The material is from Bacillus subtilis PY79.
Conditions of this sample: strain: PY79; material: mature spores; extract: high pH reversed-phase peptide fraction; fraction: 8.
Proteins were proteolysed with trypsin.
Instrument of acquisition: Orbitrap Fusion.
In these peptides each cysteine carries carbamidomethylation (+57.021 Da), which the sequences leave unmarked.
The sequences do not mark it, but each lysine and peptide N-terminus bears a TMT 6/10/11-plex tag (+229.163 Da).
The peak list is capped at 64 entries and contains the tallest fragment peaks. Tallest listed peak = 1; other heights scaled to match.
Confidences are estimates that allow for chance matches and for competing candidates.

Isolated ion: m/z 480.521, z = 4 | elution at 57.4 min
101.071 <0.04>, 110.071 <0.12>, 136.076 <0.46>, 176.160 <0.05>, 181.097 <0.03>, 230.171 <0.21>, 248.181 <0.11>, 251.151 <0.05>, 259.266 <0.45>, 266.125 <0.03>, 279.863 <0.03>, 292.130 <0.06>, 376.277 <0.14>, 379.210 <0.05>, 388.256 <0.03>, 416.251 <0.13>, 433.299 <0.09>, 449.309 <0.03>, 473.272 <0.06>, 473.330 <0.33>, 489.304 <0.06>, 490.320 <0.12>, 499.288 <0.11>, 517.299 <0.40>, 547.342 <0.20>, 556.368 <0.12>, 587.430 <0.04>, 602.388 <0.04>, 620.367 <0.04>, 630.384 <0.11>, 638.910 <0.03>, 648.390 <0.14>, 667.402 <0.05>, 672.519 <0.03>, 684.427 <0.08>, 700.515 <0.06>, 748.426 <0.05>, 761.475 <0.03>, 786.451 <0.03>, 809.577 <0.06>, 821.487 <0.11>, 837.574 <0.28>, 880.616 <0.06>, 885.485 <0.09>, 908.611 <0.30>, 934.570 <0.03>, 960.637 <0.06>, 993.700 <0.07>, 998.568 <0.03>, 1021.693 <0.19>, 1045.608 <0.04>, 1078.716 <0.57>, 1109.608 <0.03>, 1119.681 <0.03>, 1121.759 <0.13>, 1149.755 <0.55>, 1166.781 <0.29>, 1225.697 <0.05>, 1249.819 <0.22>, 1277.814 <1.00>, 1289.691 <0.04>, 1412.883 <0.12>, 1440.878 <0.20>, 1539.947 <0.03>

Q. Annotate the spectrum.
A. 136.076 is imm. Y | 517.299 is b2 | 473.330 is y2 | 230.171 is whole tag | 376.277 is y1 | 416.251 is b1 | 110.071 is imm. H | 556.368 is y3-CH4SO | 630.384 is b3 | 499.288 is b2-H2O | 821.487 is y5-CH4SO | 885.485 is y5 | 684.427 is y4-CH4SO | 489.304 is a2 | 379.210 is int QLH | 1225.697 is y8-CH4SO | 748.426 is y4 | 620.367 is y3 | 602.388 is a3 | 1289.691 is y8 | 101.071 is imm. Q | 934.570 is y6-CH4SO | 388.256 is a1 | 998.568 is y6 | 1109.608 is y7-NH3

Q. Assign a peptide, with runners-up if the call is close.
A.
1. WTIYQLHQM[Oxidation]PK (near certain)
Likely co-fragmented peptide: KIHALGAQYVVITGGGK [z=5] - 433.299 is y2 | 490.320 is y3 | 547.342 is y4 | 648.390 is y5 | 700.515 is b2 | 761.475 is y6 | 837.574 is b3 | 908.611 is b4 | 1021.693 is b5 | 1078.716 is b6 | 1149.755 is b7 | 1277.814 is b8 | 1440.878 is b9 | 1539.947 is b10